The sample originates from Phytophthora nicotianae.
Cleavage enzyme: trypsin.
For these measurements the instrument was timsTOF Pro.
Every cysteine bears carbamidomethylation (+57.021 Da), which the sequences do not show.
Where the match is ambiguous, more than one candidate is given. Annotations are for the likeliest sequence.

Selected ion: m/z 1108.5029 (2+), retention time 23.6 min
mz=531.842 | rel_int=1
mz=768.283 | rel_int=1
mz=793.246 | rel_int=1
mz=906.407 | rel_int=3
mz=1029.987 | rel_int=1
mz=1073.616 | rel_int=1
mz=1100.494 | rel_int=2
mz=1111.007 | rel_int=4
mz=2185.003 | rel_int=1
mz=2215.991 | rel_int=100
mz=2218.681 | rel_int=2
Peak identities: parent at 2215.991
Peptide matches:
1) SAD[+14.0157]GSAVIQSYNDATCGTAGTR: speculative
2) SADGSAVIQSYND[+14.0157]ATCGTAGTR: speculative
The site of the modification is ambiguous.
Observed mass: 2214.991 Da